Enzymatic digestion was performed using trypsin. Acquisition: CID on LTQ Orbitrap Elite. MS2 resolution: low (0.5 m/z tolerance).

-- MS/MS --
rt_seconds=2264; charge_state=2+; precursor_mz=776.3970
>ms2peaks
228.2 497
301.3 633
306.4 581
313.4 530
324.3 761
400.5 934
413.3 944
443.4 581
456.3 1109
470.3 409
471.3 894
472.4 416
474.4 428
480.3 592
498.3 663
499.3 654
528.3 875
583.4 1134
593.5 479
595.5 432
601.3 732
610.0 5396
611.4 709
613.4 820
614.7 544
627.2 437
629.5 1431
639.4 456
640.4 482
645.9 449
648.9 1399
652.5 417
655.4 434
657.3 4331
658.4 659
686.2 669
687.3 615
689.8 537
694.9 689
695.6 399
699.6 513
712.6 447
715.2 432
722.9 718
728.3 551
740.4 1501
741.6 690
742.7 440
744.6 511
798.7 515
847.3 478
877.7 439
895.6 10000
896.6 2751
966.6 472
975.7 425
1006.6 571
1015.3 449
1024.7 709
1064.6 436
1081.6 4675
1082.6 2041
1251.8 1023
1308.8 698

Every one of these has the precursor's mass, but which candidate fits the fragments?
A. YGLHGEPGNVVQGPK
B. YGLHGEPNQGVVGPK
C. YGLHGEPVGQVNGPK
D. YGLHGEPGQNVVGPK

The answer is YGLHGEPGQNVVGPK, option D. Matched fragment ions of the b and y series: 14 for A, 15 for B, 13 for C and 17 for D.

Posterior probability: 0.99
Peak identities: y(3) = 301.3 | a(3) = 306.4 | y(4) = 400.5 | a(4) = 443.4 | b(4) = 471.3 | b(5) = 528.3 | y(6)-H2O = 595.5 | y(12)²⁺ = 610.0 | y(6) = 613.4 | a(6) = 629.5 | b(6)-H2O = 639.4 | b(6) = 657.3 | b(6)+i = 658.4 | y(8) = 798.7 | y(9) = 895.6 | y(9)+i = 896.6 | y(10)-H2O = 1006.6 | y(10) = 1024.7 | y(11)-NH3 = 1064.6 | y(11) = 1081.6 | y(11)+i = 1082.6 | b(12) = 1251.8 | b(13) = 1308.8